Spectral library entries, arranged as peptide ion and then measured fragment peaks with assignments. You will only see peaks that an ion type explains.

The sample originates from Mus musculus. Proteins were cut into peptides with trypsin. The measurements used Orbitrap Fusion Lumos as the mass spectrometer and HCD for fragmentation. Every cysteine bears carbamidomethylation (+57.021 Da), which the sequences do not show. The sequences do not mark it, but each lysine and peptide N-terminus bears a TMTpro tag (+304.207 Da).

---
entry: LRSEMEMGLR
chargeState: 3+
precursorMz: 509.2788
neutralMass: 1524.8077
mass: [104.053, 158.092, 175.119, 305.215, 345.225, 418.300, 476.265, 525.782, 605.308, 619.815, 736.349, 952.424]
intensity: [215, 298, 1000, 261, 180, 457, 610, 330, 292, 499, 334, 339]
assignment: ["imm. M", "y1-NH3", "y1", "intact tag", "y3", "b1", "y4", "b6^2", "y5", "b8^2", "y6", "y8"]
Confidence in the match: 99%

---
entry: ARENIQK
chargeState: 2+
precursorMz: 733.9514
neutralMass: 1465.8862
mass: [305.215, 451.321, 532.354, 579.379, 661.396, 725.438, 758.412, 860.526, 871.497, 888.524, 988.585, 999.554, 1016.583]
intensity: [199, 219, 114, 125, 157, 1000, 155, 112, 100, 100, 105, 111, 253]
assignment: ["intact tag", "y1", "b2", "y2", "b3", "precursor-NH3^2", "b4-NH3", "a5", "b5-NH3", "b5", "a6", "b6-NH3", "b6"]
Confidence in the match: 98%